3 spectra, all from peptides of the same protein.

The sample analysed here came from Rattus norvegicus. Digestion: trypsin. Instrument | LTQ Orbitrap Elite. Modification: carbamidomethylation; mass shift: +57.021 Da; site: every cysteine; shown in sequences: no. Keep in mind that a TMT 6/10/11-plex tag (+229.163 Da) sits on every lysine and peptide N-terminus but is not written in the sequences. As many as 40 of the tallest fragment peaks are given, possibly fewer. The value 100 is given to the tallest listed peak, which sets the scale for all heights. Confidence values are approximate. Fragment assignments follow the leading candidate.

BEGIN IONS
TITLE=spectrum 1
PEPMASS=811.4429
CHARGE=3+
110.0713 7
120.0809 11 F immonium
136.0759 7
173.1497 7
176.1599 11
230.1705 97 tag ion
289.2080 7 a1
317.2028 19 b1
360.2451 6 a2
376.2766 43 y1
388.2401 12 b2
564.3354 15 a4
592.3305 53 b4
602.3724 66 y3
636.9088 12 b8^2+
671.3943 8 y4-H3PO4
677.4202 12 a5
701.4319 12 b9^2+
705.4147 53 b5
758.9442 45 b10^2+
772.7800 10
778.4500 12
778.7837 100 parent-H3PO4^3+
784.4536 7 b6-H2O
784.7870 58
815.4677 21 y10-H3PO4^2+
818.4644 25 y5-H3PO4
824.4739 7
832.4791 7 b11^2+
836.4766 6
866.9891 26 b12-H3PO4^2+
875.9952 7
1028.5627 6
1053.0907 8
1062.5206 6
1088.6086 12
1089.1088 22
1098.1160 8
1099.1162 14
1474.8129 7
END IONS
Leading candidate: SAGFIPIKEDFS(ph)PEK
Confidence: 99%

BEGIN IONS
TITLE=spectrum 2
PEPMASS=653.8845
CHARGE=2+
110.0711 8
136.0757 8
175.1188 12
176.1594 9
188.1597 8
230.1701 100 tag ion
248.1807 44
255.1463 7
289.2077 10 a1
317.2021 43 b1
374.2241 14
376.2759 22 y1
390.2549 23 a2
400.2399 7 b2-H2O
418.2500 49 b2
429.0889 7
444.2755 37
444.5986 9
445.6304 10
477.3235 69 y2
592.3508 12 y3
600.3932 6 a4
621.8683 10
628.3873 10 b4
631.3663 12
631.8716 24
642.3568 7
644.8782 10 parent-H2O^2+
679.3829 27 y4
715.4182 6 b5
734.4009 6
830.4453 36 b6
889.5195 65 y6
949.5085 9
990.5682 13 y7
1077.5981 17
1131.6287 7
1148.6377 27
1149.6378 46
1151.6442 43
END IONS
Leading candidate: STPLSDTK
Confidence: 99%

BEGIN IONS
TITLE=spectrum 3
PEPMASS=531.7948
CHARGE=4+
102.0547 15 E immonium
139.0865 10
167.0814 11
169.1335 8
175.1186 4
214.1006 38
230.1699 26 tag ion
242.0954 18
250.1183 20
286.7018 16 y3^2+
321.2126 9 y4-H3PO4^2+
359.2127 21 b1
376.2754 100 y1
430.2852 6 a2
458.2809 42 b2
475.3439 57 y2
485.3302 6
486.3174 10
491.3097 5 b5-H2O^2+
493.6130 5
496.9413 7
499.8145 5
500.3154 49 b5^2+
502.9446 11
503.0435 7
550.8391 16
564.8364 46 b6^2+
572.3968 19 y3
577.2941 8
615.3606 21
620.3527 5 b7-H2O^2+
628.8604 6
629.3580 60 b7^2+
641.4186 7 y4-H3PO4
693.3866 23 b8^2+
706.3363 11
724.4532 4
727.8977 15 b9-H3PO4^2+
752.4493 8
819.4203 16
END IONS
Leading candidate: EVPSKEEQS(ph)PVK
Confidence: 99%

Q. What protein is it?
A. Microtubule-associated protein 1B (Map1b, P15205).